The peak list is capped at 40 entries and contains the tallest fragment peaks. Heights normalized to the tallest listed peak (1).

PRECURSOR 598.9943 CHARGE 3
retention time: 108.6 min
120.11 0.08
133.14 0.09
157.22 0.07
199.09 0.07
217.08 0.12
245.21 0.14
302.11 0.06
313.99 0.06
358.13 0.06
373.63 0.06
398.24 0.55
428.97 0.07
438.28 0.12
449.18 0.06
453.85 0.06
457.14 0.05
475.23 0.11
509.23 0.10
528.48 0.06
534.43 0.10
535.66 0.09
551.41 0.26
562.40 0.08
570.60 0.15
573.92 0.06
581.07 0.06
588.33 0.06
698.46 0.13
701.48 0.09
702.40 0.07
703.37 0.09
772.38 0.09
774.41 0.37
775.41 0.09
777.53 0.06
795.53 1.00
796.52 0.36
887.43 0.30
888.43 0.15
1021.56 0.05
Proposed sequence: LADPTFELLPFLGFSK, 0.90
Modified residues: none
Molecular formula: C88H131N17O23
Cleavages seen: 6 of 15
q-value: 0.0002
Measured neutral mass: 1793.961 Da
Fragment annotation:
- Imm-F, 120.11
- a2, 157.22
- y2-NH3, 217.08
- y7++, 398.24
- y4, 438.28
- y5-NH3, 534.43
- y5, 551.41
- y6, 698.46
- b14-H2O++, 772.38
- b7, 774.41
- b7 isotope, 775.41
- y7-H2O, 777.53
- y7, 795.53
- y7 isotope, 796.52
- b8, 887.43
- b8 isotope, 888.43
- y9, 1021.56

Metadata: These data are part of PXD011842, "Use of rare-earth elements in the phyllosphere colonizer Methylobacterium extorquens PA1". The material is from Methylorubrum extorquens PA1. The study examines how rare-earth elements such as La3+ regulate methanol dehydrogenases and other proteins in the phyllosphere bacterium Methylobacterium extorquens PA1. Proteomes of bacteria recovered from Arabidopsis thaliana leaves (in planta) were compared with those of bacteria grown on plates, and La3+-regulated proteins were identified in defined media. Sample details: strain: PA1; material: bacterial cells. Peptides were generated by digestion with trypsin. MS2 spectra: HCD, acquired on Orbitrap Fusion. Fragment masses are of low resolution, good to about 0.5 m/z.